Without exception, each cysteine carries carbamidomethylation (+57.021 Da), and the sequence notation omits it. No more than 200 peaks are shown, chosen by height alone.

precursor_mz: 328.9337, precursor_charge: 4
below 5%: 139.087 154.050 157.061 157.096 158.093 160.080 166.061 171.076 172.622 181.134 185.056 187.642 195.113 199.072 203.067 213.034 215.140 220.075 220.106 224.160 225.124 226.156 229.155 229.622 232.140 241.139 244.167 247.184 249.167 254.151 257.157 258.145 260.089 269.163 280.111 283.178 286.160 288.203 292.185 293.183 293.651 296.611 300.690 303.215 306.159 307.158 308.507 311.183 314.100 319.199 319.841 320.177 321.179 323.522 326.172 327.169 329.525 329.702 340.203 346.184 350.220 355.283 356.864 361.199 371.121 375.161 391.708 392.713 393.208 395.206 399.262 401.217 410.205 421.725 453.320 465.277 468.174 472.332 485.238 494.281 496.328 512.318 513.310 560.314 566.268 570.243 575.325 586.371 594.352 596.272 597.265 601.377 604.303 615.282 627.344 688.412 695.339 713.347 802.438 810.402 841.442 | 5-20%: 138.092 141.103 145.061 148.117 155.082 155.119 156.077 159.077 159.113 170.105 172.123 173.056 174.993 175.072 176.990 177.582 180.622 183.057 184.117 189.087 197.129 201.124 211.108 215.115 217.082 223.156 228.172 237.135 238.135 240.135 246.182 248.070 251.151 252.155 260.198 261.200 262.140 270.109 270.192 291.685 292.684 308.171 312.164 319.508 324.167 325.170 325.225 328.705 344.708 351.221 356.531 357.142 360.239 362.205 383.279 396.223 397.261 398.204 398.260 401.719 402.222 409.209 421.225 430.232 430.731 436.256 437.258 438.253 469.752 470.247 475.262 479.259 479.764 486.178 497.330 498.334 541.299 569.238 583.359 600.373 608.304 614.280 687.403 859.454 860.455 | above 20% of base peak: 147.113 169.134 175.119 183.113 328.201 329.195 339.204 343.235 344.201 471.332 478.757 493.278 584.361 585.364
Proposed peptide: EVKPGDSEKPVK
Match probability: 99%
Chemical formula: C57H97N15O20 | Share of listed intensity explained: 46% | Bond coverage: 10 of 11 | From protein: NADP-dependent oxidoreductase domain-containing protein (A0A8R2M1B2) | Residues: 54-65 | Order not shown by the fragments: E1-V2
Peak identities: 145.061 is int GD-CO, 147.113 is y1, 148.117 is y1 iso1, 155.082 is int PG, 169.134 is int PV-CO, 170.105 is b3-H2O 2+, 172.123 is y3 2+, 172.622 is y3 2+ iso1, 173.056 is int GD, 175.072 is int DS-CO, 185.056 is int DS-H2O, 189.087 is int SE-CO, 197.129 is int PV, 199.072 is int SE-H2O, 201.124 is a2, 203.067 is int DS, 211.108 is b2-H2O, 217.082 is int SE, 226.156 is int KP, 228.172 is y2-H2O, 229.155 is y2-NH3, 240.135 is int EK-H2O, 241.139 is int EK-H2O iso1, 246.182 is y2, 247.184 is y2 iso1, 258.145 is int EK, 260.089 is int GDS, 270.109 is int PGD, 283.178 is int KPG, 291.685 is y5-H2O 2+, 292.185 is y5-H2O 2+ iso1, 300.690 is y5 2+, 319.508 is y9 3+, 319.841 is y9 3+ iso1, 320.177 is y9 3+ iso2, 324.167 is b9 3+, 325.225 is y3-H2O, 339.204 is b3-H2O, 343.235 is y3, 344.201 is y6 2+, 357.142 is int PGDS, 362.205 is y10 3+, 393.208 is y7-NH3 2+, 398.204 is int KPGD, 401.719 is y7 2+, 402.222 is y7 2+ iso1, 421.225 is y8-H2O 2+, 421.725 is y8-H2O 2+ iso1, 430.232 is y8 2+, 430.731 is y8 2+ iso1, 436.256 is b4-H2O, 437.258 is b4-H2O iso1, 453.320 is y4-H2O, 469.752 is y9-H2O 2+, 470.247 is y9-NH3 2+, 471.332 is y4, 472.332 is y4 iso1, 478.757 is y9 2+, 479.259 is y9 2+ iso1, 479.764 is y9 2+ iso2, 493.278 is b5-H2O, 494.281 is b5-H2O iso1, 600.373 is y5, 601.377 is y5 iso1, 608.304 is b6-H2O, 614.280 is int PGDSEK, 615.282 is int PGDSEK iso1, 687.403 is y6, 688.412 is y6 iso1, 695.339 is b7-H2O, 713.347 is b7, 802.438 is y7, 841.442 is y8-H2O, 859.454 is y8, 860.455 is y8 iso1

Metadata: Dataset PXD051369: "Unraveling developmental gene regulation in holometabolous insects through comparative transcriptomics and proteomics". Taxon: Bombyx mori. Experimental condition: material: whole animal; time: pupa, day 3 post-pupation; stage: pupa. The peptides result from digestion with trypsin. The spectra come from Orbitrap Exploris 480, and fragmentation was by HCD.